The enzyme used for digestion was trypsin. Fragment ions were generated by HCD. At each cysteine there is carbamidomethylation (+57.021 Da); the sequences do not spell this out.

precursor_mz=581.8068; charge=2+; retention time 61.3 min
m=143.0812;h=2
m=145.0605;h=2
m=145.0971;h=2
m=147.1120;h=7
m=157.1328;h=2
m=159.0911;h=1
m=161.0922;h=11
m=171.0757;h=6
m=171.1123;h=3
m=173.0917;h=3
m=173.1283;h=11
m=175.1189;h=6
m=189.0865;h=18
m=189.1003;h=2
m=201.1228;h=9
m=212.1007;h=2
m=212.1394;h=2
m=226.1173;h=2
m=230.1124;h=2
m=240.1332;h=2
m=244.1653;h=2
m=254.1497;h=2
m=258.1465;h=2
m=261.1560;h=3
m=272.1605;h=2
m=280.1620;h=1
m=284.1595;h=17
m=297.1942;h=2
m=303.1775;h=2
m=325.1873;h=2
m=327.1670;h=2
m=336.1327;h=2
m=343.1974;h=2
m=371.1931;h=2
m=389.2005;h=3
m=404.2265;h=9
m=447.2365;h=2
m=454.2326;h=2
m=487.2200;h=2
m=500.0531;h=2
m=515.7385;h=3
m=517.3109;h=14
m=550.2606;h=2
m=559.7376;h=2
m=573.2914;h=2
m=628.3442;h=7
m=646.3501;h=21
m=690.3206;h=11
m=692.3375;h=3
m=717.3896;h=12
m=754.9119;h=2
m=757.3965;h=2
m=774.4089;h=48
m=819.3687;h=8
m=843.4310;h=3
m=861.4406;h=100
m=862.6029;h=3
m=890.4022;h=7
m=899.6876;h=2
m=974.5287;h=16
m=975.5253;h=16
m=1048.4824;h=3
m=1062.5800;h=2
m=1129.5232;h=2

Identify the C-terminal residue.
Residue: arginine (R).

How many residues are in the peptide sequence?
Number of residues: 11.

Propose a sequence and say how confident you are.
TSLSGAELTQR, 0.99

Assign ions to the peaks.
y8 = 861.4406, y7 = 774.4089, y5 = 646.3501, b2 = 189.0865, b3-H2O = 284.1595, y9 isotope = 975.5253, y9 = 974.5287, y4 = 517.3109, y6 = 717.3896, internal SL-CO = 173.1283, a2 = 161.0922, y3 = 404.2265, internal SL = 201.1228, y5-H2O = 628.3442, b2-H2O = 171.0757, y1 = 175.1189, y8-H2O = 843.4310, b4 = 389.2005, internal LSG-H2O = 240.1332, parent-NH3++ = 573.2914, internal LTQ = 343.1974, b4-H2O = 371.1931, internal TQ-H2O = 212.1007, y2 = 303.1775, internal LSG = 258.1465, internal SG = 145.0605, internal TQ = 230.1124, internal LTQ-H2O = 325.1873

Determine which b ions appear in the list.
b2 and b4.

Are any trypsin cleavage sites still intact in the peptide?
Zero.